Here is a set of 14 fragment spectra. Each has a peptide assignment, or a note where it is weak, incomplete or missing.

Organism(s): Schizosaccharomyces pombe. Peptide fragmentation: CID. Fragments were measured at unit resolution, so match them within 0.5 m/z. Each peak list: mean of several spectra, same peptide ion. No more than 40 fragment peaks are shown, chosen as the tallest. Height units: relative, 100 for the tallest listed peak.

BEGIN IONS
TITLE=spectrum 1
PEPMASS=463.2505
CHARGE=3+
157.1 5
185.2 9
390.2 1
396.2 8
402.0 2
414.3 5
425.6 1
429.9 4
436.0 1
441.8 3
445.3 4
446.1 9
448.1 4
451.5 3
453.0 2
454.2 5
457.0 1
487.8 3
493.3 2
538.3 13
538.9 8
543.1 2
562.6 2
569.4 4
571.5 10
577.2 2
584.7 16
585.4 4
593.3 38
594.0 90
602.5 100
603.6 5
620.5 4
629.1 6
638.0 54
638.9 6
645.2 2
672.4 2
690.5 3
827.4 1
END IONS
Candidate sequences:
- LAQTFHLEFGPK (prob. 99%)
Modified residues: none
Identified fragments: b2 = 185.2; y8(2+) = 487.8; y9(2+) = 538.3; y10-H2O(2+) = 593.3; y10(2+) = 602.5; y11(2+) = 638.0; y6 = 690.5

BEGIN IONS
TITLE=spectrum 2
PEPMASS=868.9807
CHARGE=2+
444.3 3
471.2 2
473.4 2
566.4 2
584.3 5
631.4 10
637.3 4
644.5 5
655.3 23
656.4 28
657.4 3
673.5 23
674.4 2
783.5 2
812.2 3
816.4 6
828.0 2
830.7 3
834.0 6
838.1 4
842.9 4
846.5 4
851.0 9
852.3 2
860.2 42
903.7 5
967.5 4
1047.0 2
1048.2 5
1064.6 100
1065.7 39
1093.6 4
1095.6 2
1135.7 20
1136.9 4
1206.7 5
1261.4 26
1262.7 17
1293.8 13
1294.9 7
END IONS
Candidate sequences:
- NTDISAAPPLIELLNR (prob. 90%)
Modified residues: none
Identified fragments: b4 = 444.3; b6-H2O = 584.3; y5 = 644.5; b7-H2O = 655.3; b7-NH3 = 656.4; b7-NH3 13C = 657.4; b7 = 673.5; b7 13C = 674.4; y15(2+) = 812.2; precursor-H2O(2+) = 860.2; y8 = 967.5; y9 = 1064.6; y9 13C = 1065.7; b11 = 1093.6; y10 = 1135.7; y11 = 1206.7; y12 = 1293.8; y12 13C = 1294.9

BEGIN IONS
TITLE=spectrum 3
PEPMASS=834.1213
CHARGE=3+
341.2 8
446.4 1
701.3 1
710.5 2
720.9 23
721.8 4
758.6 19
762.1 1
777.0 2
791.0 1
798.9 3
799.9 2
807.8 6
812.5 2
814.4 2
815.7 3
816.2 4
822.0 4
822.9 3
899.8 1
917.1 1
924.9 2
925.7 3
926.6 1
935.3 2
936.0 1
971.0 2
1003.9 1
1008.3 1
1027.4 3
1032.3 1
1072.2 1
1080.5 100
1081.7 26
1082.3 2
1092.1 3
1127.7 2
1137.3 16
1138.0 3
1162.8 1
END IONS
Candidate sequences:
- NLLPNVQGISLFPSLLGAC[Carbamidomethyl]PHPR (prob. 60%)
- other (prob. 40%)
Identified fragments: b3 = 341.2; y20(3+) = 720.9; y21(3+) = 758.6; y17(2+) = 925.7; y20(2+) = 1080.5; y21(2+) = 1137.3

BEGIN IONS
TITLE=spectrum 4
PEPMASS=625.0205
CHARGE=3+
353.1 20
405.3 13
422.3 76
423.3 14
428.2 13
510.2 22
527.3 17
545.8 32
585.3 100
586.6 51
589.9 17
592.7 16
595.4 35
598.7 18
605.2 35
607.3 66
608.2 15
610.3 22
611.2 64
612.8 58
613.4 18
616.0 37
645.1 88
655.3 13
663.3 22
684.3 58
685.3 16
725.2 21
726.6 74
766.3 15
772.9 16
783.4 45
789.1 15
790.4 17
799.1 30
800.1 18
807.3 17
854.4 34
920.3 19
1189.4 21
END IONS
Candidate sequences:
- IYSSIVSGLVAVVYFQK (prob. 99%)
Modified residues: none
Identified fragments: y3 = 422.3; y3 13C = 423.3; b10(2+) = 510.2; b11(2+) = 545.8; y4 = 585.3; b12(2+) = 595.4; b13(2+) = 645.1; y12(2+) = 655.3; b6 = 663.3; y5 = 684.3; y5 13C = 685.3; b14(2+) = 726.6; y6-NH3 = 766.3; y6 = 783.4; y15(2+) = 799.1; b8 = 807.3; y7 = 854.4; b9 = 920.3

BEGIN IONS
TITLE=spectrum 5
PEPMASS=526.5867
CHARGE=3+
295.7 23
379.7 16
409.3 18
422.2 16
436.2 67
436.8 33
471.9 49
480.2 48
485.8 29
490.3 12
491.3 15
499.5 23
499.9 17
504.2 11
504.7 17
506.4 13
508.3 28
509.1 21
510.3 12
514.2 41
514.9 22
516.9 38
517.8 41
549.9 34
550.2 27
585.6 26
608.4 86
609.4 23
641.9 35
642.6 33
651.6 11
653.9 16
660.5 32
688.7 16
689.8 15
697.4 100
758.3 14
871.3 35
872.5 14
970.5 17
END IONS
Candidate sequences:
- Q[Gln->pyro-Glu]GHEHGELVQASFR (prob. 90%)
Modified residues: cyclisation to pyroglutamate on Q1
Identified fragments: b7(2+) = 379.7; y3 = 409.3; b8(2+) = 436.2; y4 = 480.2; b9(2+) = 485.8; y9(2+) = 504.2; b10(2+) = 549.9; b11(2+) = 585.6; y5 = 608.4; y5 13C = 609.4; b7 = 758.3; b8 = 871.3; b9 = 970.5

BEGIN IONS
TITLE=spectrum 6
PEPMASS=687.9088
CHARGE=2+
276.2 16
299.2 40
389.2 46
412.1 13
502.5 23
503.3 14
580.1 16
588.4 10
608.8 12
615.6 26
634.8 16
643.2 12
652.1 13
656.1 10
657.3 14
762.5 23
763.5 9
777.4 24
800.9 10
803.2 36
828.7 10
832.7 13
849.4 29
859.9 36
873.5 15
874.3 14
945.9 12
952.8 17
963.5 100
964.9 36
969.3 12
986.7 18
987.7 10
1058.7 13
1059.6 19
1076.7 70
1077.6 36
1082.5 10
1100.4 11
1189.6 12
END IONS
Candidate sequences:
- NALLNSFLILTR (prob. 99%)
Modified residues: none
Identified fragments: y2 = 276.2; b3 = 299.2; y3 = 389.2; b4 = 412.1; y4 = 502.5; y5 = 615.6; y6 = 762.5; y6 13C = 763.5; y7 = 849.4; b8 = 873.5; y8 = 963.5; b9 = 986.7; b9 13C = 987.7; y9-H2O = 1058.7; y9-NH3 = 1059.6; y9 = 1076.7; y9 13C = 1077.6; b10-NH3 = 1082.5; y10 = 1189.6

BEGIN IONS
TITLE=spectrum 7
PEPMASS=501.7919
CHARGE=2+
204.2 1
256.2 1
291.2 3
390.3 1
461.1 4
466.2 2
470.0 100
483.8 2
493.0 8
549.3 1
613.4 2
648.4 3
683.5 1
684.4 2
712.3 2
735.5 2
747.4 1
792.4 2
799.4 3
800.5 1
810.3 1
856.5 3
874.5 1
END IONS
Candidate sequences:
- RVPLM[Oxidation]VSGK (prob. 90%)
Modified residues: oxidation on M5
Identified fragments: y2 = 204.2; b2 = 256.2; y3 = 291.2; precursor-H2O(2+) = 493.0; b5 = 613.4; b6 = 712.3; b7 = 799.4; b7 13C = 800.5; b8 = 856.5

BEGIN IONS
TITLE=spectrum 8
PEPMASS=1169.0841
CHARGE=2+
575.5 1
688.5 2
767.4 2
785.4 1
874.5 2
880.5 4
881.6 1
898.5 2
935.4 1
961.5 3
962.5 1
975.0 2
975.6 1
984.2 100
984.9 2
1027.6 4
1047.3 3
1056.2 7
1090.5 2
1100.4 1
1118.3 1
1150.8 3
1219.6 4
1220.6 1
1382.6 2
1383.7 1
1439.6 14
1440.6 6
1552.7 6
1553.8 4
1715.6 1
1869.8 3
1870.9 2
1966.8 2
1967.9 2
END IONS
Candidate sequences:
- LIGSPPGYIGYEESGELTEAVR (prob. 99%)
Modified residues: none
Identified fragments: y6 = 688.5; b8-H2O = 767.4; b8 = 785.4; y8 = 874.5; b9-H2O = 880.5; b9-H2O 13C = 881.6; b9 = 898.5; y9 = 961.5; y9 13C = 962.5; y18-H2O(2+) = 975.0; y18(2+) = 984.2; y19(2+) = 1027.6; y20(2+) = 1056.2; y10 = 1090.5; y13 = 1439.6; y13 13C = 1440.6; y14 = 1552.7; y14 13C = 1553.8; y17 = 1869.8; y17 13C = 1870.9; y18 = 1966.8; y18 13C = 1967.9

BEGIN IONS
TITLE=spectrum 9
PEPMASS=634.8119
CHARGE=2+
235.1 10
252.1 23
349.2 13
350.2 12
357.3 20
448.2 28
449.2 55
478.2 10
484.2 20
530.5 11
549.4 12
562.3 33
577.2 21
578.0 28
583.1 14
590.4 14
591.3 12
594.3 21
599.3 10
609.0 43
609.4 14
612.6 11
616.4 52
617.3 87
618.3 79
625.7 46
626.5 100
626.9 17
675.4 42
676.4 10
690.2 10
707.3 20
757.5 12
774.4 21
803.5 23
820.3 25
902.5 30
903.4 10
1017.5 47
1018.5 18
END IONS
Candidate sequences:
- NHDQVLINC[Carbamidomethyl]R (prob. 99%)
Modified residues: carbamidomethylation on C9
Identified fragments: b2-NH3 = 235.1; b2 = 252.1; b3-H2O = 349.2; y3 = 449.2; b4-NH3 = 478.2; y4 = 562.3; b5-NH3 = 577.2; y9(2+) = 578.0; b5 = 594.3; precursor-H2O(2+) = 625.7; y5 = 675.4; y5 13C = 676.4; b6 = 707.3; y6 = 774.4; b7-NH3 = 803.5; b7 = 820.3; y7 = 902.5; y7 13C = 903.4; y8 = 1017.5; y8 13C = 1018.5

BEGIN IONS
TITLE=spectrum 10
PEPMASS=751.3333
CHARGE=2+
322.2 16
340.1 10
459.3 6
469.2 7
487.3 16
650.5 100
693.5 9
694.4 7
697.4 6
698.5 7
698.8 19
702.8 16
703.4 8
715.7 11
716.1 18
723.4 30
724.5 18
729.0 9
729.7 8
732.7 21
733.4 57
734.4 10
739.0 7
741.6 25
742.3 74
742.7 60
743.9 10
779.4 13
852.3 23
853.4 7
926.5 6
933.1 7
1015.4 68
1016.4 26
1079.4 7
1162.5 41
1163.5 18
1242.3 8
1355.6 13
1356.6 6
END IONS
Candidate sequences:
- SDHFYEGNEYIK (prob. 99%)
Modified residues: none
Identified fragments: b3-H2O = 322.2; b3 = 340.1; a4 = 459.3; b4-H2O = 469.2; b4 = 487.3; y10(2+) or b5 = 650.5; y11-H2O(2+) = 698.8; y6 = 723.4; y6 13C = 724.5; precursor-H2O(2+) = 742.3; b6 = 779.4; y7 = 852.3; y7 13C = 853.4; y8 = 1015.4; y8 13C = 1016.4; b9 = 1079.4; y9 = 1162.5; y9 13C = 1163.5; b10 = 1242.3; b11 = 1355.6; b11 13C = 1356.6

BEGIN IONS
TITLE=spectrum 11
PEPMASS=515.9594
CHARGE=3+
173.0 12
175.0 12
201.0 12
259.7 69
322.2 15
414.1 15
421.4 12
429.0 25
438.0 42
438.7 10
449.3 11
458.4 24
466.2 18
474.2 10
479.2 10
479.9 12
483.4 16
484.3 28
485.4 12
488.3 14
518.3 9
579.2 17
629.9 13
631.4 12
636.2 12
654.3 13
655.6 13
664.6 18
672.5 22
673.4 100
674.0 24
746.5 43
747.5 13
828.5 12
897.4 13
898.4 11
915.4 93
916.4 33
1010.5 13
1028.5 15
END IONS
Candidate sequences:
- SLSTLGLQDLPVFR (prob. 99%)
Modified residues: none
Identified fragments: a2 = 173.0; y1 = 175.0; b2 = 201.0; y4(2+) = 259.7; y2 = 322.2; y3 = 421.4; y7(2+) = 438.0; b9-H2O(2+) = 449.3; b9(2+) = 458.4; b5-H2O = 484.3; b5-H2O 13C = 485.4; y4 = 518.3; y10(2+) = 579.2; y11(2+) = 629.9; y5 = 631.4; y12-H2O(2+) = 664.6; b7 = 672.5; y12(2+) = 673.4; y6 = 746.5; y6 13C = 747.5; b9 = 915.4; b9 13C = 916.4; b10 = 1028.5

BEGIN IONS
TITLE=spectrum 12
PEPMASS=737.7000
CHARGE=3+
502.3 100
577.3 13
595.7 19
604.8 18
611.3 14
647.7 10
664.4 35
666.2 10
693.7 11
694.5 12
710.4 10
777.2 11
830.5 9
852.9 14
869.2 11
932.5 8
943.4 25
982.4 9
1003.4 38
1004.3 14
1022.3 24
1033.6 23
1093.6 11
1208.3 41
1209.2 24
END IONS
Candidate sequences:
- IYEFIDQLWPEISDDVTK (prob. 90%)
Modified residues: none
Identified fragments: y9(2+) = 502.3; y5 = 577.3; y10(2+) or b9-H2O(2+) = 595.7; b9(2+) = 604.8; y6 = 664.4; b5 = 666.2; y7 = 777.2; b16(2+) = 982.4; y9 = 1003.4; y9 13C = 1004.3; b8 = 1022.3; b9 = 1208.3; b9 13C = 1209.2

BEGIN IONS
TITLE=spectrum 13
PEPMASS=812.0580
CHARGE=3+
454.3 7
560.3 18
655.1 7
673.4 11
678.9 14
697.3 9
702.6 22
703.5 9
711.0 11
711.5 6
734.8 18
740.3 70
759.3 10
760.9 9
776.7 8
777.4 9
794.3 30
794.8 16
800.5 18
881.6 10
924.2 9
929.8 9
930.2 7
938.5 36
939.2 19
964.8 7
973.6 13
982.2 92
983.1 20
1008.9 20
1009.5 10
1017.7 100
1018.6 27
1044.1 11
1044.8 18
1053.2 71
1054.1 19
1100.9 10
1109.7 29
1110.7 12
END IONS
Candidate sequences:
- SELAASNNQVTHIDQEHPSQTK (prob. 90%)
Modified residues: none
Identified fragments: b5-H2O = 454.3; y5 = 560.3; b7 = 673.4; y18(3+) = 678.9; y6 = 697.3; y19(3+) or y12-NH3(2+) = 702.6; y12(2+) = 711.0; y20(3+) = 740.3; y15(2+) = 881.6; y16(2+) = 938.5; y17(2+) = 982.2; y18(2+) = 1017.7; y19(2+) = 1053.2; y20(2+) = 1109.7

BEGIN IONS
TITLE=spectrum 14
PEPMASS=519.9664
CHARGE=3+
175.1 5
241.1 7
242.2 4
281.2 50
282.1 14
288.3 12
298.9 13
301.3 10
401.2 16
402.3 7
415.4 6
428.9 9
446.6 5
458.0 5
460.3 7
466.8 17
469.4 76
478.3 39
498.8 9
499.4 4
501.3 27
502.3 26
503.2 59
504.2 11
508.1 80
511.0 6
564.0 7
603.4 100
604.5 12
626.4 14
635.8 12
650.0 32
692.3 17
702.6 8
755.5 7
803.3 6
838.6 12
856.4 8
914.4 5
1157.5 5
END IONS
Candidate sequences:
- LQTALVETVSDLLR (prob. 99%)
Modified residues: none
Identified fragments: y1 = 175.1; y2 = 288.3; y3 = 401.2; b8(2+) = 428.9; y8-H2O(2+) = 458.0; y8(2+) = 466.8; b9-H2O(2+) = 469.4; b9(2+) = 478.3; y10-H2O(2+) = 564.0; y5 = 603.4; y5 13C = 604.5; b6 = 626.4; b12(2+) = 635.8; y12-H2O(2+) = 650.0; b13(2+) = 692.3; y6 = 702.6; b7 = 755.5; y7 = 803.3; b8-H2O = 838.6; b8 = 856.4; b11 = 1157.5